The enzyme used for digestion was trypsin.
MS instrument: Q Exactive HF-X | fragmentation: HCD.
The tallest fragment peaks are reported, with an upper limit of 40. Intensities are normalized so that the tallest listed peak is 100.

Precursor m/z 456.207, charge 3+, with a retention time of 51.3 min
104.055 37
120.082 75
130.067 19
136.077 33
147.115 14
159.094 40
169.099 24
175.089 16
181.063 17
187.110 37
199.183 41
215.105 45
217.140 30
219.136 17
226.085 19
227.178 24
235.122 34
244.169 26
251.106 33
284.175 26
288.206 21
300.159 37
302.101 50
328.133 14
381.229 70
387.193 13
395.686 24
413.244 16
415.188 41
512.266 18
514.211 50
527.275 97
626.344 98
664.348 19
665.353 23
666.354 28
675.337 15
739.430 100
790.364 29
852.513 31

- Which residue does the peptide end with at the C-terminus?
  K, that is, lysine.

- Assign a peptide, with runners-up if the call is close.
  ENFWDYMPHK - 99%

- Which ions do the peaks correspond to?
  Imm-M (104.055) | Imm-F (120.082) | Imm-Y (136.077) | y1 (147.115) | Imm-W (159.094) | b2-H2O (226.085) | y2 (284.175) | y3 (381.229) | y6++ (395.686) | y4 (512.266) | y5 (675.337) | y6 (790.364)

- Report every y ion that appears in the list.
  y1, y2, y3, y4, y5 and y6.

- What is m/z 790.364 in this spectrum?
  The ion y6 accounts for m/z 790.364: the last 6 residues (DYMPHK), charge 1+.

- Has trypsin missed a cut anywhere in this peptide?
  It has none.